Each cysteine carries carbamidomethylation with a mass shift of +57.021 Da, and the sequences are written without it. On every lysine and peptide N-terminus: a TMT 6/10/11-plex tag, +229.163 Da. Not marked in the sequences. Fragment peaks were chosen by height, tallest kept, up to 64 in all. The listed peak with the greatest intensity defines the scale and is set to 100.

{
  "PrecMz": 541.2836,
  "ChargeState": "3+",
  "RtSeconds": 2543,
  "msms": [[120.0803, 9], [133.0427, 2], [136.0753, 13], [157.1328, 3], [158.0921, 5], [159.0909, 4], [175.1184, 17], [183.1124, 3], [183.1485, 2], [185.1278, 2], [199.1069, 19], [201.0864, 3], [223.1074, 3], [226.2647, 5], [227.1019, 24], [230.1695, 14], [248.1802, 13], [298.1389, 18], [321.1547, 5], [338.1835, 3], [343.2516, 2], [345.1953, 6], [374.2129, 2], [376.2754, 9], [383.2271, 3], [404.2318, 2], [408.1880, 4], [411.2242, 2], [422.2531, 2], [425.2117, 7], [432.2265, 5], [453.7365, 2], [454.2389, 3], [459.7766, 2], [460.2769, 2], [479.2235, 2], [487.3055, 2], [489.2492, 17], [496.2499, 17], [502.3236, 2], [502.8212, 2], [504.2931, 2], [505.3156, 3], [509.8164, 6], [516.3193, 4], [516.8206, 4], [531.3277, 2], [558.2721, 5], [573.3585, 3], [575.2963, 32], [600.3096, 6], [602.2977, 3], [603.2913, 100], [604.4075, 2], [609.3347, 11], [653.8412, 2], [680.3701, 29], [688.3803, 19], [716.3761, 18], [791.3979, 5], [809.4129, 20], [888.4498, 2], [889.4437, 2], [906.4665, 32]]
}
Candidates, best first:
- DSGNIPEAIASYR - 0.99
Backbone bonds with an ion: 12 of 12
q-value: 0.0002
Protein match: UDP-N-acetylglucosamine--peptide N-acetylglucosaminyltransferase 110 kDa subunit (OGT, O15294)
Order not shown by the fragments: none
Fragment matches: 175.1184 y1 | 338.1835 y2 | 425.2117 y3 | 496.2499 y4 | 609.3347 y5 | 680.3701 y6 | 809.4129 y7 | 906.4665 y8 | 453.7365 y8²⁺ | 345.1953 b1 | 432.2265 b2 | 489.2492 b3 | 603.2913 b4 | 716.3761 b5 | 158.0921 y1-NH3 | 321.1547 y2-NH3 | 408.1880 y3-NH3 | 479.2235 y4-NH3 | 791.3979 y7-H2O | 888.4498 y8-H2O | 889.4437 y8-NH3 | 404.2318 a2 | 575.2963 a4 | 688.3803 a5 | 157.1328 internal-AI-CO | 185.1278 internal-AI | 199.1069 internal-PE-CO | 201.0864 internal-EA | 227.1019 internal-PE | 298.1389 internal-PEA | 411.2242 internal-IPEA | 136.0753 immonium Y | 230.1695 tag ion

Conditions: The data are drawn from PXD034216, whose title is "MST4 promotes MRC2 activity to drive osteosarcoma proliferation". Derived from Homo sapiens. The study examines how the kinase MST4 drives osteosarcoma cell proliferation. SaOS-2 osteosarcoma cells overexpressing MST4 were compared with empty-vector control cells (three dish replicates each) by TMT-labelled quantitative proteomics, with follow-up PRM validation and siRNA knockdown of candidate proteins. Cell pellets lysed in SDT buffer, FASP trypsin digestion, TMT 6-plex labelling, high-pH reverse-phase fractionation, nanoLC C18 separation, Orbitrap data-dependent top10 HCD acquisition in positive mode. The sample: strain: SaOS-2; material: osteosarcoma cells; tmt mix: MST4 overexpression and empty vector control, three replicates each. The enzyme used for digestion was trypsin. Peptides were fragmented with HCD and the spectra were recorded on Orbitrap Fusion.